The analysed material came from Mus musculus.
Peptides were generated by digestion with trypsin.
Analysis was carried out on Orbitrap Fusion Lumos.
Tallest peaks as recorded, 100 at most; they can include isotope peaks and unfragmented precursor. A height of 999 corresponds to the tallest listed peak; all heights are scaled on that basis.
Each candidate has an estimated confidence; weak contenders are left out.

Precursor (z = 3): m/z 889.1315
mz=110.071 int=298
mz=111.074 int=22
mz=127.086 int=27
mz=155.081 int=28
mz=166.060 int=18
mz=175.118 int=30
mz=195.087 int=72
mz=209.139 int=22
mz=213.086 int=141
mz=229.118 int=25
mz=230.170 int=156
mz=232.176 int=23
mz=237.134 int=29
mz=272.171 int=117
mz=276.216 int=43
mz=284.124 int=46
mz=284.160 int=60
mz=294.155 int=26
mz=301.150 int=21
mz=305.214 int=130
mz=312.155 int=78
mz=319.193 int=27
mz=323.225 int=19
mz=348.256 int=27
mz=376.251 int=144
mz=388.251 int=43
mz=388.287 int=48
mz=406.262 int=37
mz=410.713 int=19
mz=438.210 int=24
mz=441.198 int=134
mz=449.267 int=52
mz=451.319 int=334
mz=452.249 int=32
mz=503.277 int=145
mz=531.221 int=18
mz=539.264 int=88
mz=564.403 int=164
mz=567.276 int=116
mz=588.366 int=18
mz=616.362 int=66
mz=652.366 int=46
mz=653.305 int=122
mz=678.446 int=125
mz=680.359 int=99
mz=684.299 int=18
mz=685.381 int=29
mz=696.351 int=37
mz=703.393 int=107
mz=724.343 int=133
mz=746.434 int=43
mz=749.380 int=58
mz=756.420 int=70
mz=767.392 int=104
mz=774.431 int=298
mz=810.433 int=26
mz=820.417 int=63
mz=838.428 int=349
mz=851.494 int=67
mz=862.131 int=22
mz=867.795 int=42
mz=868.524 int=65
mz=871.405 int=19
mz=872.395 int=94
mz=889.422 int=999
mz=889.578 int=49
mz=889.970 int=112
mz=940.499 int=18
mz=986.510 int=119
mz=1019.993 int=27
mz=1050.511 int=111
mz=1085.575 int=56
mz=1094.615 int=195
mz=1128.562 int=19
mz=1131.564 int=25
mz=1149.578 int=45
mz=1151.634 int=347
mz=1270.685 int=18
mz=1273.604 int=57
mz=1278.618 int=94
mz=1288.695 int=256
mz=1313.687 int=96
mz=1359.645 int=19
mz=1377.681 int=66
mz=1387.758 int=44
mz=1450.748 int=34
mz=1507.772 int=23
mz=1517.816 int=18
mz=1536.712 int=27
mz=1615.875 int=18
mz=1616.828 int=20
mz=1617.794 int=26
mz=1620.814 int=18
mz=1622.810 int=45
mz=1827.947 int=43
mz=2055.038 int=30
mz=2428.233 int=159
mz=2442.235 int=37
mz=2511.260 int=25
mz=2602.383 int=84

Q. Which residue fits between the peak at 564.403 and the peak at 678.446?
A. The match is asparagine (N): gap 114.043, residue mass 114.043.

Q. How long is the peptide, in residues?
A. It has 18 residues.

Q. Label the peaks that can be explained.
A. 451.319 (y1) | 564.403 (y2) | 678.446 (y3) | 868.524 (y4) | 1094.615 (y6) | 1151.634 (y7) | 1288.695 (y8) | 1387.758 (y9) | 1615.875 (y11) | 1827.947 (y13) | 452.249 (b1) | 567.276 (b2) | 680.359 (b3) | 767.392 (b4) | 838.428 (b5) | 1050.511 (b7) | 1149.578 (b8) | 1278.618 (b9) | 1377.681 (b10) | 851.494 (y4-17) | 1270.685 (y8-18) | 685.381 (y9-18^2+) | 503.277 (b2-64) | 616.362 (b3-64) | 703.393 (b4-64) | 749.380 (b4-18) | 774.431 (b5-64) | 820.417 (b5-18) | 986.510 (b7-64) | 1085.575 (b8-64) | 1131.564 (b8-18) | 1313.687 (b10-64) | 1450.748 (b11-64) | 1507.772 (b12-64) | 652.366 (a3) | 810.433 (a5) | 867.795 (prec-64^3+) | 127.086 (internal GP-28) | 155.081 (internal GP) | 195.087 (internal HG) | 209.139 (internal VH-28) | 213.086 (internal PD) | 229.118 (internal DI) | 237.134 (internal VH) | 284.124 (internal APD) | 294.155 (internal VHG) | 312.155 (internal PDV) | 441.198 (internal PDVE) | 531.221 (internal PEW[Trp->Kynurenin]N) | 110.071 (Imm-H) | 305.214 (intact tag) | 111.074 (Imm-H M+1)

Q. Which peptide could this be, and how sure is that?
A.
1. [TMTpro]-M[Oxidation]DISAPDVEVHGPEW[Trp->Kynurenin]NLK[TMTpro], probability 0.90

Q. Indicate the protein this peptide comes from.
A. AHNAK nucleoprotein (Ahnak, E9Q616), residues 616 to 633.

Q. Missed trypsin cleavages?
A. Missed cleavages: none.

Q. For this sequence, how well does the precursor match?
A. Theoretical m/z = 889.1311, thus error = +0.5 ppm.